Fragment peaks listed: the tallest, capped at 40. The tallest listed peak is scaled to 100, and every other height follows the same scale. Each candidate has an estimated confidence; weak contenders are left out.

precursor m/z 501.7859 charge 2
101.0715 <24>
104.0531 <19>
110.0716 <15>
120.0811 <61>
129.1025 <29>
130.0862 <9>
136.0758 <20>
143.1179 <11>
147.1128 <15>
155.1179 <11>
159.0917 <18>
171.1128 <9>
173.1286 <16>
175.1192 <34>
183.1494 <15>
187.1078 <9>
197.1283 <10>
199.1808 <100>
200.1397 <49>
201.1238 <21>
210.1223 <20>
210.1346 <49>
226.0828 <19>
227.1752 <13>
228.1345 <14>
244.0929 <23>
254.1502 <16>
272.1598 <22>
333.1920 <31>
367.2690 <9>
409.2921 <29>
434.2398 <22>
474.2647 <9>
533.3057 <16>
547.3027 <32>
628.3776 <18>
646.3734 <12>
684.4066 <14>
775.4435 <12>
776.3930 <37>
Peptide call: LLGADVTWK
Probability: 99%
Other contenders: none in contention
Modified residues: none
Molecular formula: C47H75N11O13
Calculated monoisotopic mass: 1001.5546 Da
Error: +2.7 ppm
Bond coverage: 5 of 8
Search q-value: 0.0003
Measured neutral mass: 1001.557 Da
Annotation: 129.1025 = y1-18 | 130.0862 = y1-17 | 147.1128 = y1 | 159.0917 = imm W | 199.1808 = a2 | 227.1752 = b2 | 244.0929 = int(GAD) | 333.1920 = y2 | 434.2398 = y3 | 533.3057 = y4 | 776.3930 = y7

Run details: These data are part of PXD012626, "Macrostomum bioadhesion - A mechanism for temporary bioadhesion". organism=Macrostomum lignano. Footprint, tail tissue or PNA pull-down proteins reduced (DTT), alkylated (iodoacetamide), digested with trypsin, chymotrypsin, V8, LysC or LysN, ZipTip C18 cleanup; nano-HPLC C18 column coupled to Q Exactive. Sample conditions: strain: DV1. The protein sample was treated with trypsin for digestion. The instrument was Q Exactive, and the fragmentation method was HCD.